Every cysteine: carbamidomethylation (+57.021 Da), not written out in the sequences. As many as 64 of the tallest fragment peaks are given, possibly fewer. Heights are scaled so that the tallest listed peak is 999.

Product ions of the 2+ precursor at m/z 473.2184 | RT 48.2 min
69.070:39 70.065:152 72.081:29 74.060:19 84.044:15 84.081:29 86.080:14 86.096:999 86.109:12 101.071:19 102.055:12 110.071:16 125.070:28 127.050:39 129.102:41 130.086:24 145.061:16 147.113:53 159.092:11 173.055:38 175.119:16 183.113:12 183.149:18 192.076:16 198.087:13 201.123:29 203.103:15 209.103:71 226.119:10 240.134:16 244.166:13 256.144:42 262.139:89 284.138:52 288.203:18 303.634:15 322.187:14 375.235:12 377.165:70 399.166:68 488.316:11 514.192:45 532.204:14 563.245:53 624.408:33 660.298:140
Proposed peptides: {"GDIPWDDK": 0.99}
Error: -1.8 ppm
Explained intensity: 77%
Bond coverage: 6 of 7
Organism: Homo sapiens
Marked peaks: 70.065 (imm P), 84.081 (imm K-NH3), 86.096 (imm L/I), 129.102 (y1-H2O), 130.086 (y1-NH3), 145.061 (a2), 147.113 (y1), 159.092 (imm W), 173.055 (b2), 256.144 (internal PW-CO), 262.139 (y2), 284.138 (internal PW), 377.165 (y3), 399.166 (internal PWD), 514.192 (internal PWDD), 563.245 (y4), 660.298 (y5)

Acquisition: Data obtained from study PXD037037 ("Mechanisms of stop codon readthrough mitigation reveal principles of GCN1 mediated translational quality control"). The study's record names Caenorhabditis elegans and Homo sapiens. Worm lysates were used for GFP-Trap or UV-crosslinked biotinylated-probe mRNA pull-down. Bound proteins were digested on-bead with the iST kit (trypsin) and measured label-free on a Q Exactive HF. Digestion enzyme: trypsin. Instrument: Q Exactive HF (fragmentation by HCD).